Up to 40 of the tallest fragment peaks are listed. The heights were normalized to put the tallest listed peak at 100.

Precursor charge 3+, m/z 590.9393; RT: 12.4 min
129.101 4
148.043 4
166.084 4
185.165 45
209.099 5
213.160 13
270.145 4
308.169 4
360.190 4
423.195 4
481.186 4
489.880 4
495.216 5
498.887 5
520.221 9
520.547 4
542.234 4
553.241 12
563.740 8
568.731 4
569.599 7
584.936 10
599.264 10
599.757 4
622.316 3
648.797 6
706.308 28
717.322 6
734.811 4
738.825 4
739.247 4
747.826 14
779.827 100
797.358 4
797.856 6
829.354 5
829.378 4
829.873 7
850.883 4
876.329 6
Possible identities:
1) LVM(ox)DVAHIHEEC(cam)C(pam)K [leaning, 70%]
2) something unlisted [doubtful, 30%]
Observed mass: 1769.796 Da
Labelled peaks: 129.101 (y1-H2O) | 185.165 (a2) | 213.160 (b2) | 308.169 (int(VAH)) | 360.190 (b3) | 423.195 (int(DVAH)) | 481.186 (y3) | 495.216 (y7²⁺) | 520.221 (y12³⁺) | 553.241 (y13³⁺) | 563.740 (y8²⁺) | 584.936 (prec-H2O³⁺) | 599.264 (y9²⁺) | 648.797 (y10²⁺) | 706.308 (y11²⁺) | 747.826 (y12-CH4SO²⁺) | 779.827 (y12²⁺) | 797.358 (y13-CH4SO²⁺) | 797.856 (y13-CH4SO²⁺ iso1) | 829.354 (y13²⁺) | 876.329 (y6)

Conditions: The enzyme used for digestion was trypsin. Peptide fragmentation: HCD.